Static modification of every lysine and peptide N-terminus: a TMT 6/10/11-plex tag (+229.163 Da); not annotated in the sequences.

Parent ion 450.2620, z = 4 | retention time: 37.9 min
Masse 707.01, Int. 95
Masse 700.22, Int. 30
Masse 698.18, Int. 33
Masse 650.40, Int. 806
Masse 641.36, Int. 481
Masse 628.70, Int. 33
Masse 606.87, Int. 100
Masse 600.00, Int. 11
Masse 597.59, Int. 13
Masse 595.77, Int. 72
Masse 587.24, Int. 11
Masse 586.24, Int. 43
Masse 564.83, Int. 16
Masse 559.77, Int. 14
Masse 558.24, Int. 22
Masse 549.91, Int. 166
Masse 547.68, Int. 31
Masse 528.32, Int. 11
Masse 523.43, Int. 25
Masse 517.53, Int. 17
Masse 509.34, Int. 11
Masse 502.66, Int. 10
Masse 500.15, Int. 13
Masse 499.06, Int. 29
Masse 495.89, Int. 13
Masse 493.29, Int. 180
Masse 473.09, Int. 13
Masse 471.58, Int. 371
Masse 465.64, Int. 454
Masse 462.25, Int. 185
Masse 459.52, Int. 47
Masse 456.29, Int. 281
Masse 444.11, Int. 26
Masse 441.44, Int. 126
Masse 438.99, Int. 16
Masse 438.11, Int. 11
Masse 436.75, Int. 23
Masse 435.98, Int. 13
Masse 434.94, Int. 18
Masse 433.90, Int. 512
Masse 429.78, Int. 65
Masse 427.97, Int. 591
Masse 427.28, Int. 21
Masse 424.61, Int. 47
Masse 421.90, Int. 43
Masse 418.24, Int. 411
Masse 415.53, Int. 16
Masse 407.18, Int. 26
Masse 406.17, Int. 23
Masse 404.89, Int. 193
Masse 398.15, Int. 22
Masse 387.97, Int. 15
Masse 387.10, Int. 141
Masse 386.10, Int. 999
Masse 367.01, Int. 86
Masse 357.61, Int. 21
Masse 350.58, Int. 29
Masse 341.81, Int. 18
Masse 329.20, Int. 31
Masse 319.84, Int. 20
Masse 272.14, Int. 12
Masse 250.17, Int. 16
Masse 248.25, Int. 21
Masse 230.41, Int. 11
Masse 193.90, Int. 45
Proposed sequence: RVSHYIINSLPNR
Reliability: 98%
Alternative assignments: none found
PTMs: only the fixed ones
Molecular formula: C77[13C]4H133N24[15N]O21
Taxon: Homo sapiens
Precursor neutral mass: 1797.019 Da
Cleavage: one end was not made by the enzyme
Residues the ladder does not order: R1-I6, L10-R13
Labelled peaks: 350.58 [y6++], 367.01 [b7+++], 386.10 [y3 or b1], 404.89 [b8+++], 407.18 [y7++], 433.90 [b9+++], 471.58 [y12+++ or b10+++], 493.29 [b6++], 499.06 [y4], 500.15 [y4 13C], 549.91 [b7++], 586.24 [y5], 587.24 [y5 13C], 606.87 [b8++], 641.36 [b9-H2O++], 650.40 [b9++], 700.22 [y6], 707.01 [y12++ or b10++]

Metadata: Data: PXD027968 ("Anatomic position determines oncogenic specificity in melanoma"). Species: Homo sapiens. The sample: strain: WM3918; material: melanoma cells; genotype: CRKL overexpression; extract: anti-V5 immunoprecipitation; multiplexed groups: V5-tagged CRKL bait (6 replicates) and untagged CRKL control (5 replicates). Enzyme used for proteolysis: trypsin. Recorded with CID fragmentation (instrument: Orbitrap Fusion Lumos). Fragments were measured at unit resolution, so match them within 0.5 m/z.